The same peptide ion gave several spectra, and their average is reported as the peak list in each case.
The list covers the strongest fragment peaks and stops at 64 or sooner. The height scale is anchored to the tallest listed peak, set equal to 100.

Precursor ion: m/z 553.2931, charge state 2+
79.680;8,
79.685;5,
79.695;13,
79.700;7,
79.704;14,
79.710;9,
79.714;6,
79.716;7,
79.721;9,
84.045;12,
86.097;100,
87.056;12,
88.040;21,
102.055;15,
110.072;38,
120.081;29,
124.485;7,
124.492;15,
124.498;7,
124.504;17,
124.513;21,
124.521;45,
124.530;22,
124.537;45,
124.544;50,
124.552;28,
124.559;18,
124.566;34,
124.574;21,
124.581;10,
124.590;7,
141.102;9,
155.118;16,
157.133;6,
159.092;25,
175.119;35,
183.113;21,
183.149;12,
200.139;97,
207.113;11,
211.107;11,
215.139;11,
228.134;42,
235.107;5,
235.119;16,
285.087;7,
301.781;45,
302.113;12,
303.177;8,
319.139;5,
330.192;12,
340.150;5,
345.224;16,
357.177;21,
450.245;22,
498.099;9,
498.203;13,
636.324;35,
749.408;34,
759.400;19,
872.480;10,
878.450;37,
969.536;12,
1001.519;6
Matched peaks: y1 +R = 175.119, y2 +Q = 303.177, y3 +F = 450.245, y4 +W = 636.324, y5 +L = 749.408, y6 +E = 878.450, b2 +NL = 228.134, b3 +E = 357.177, b2-NH3 = 211.107, b3-NH3 = 340.150, a1 = 87.056, a2 = 200.139, immonium E-H2O = 84.045, immonium L/I = 86.097, immonium E = 102.055, immonium F = 120.081, immonium W = 159.092
Call: NLELWFQR [99%]
Formula: C52H76N14O13
Bond coverage: 6 of 7
Order not shown by the fragments: N1-L2

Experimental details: Derived from Escherichia coli. MS/MS fragmentation: HCD.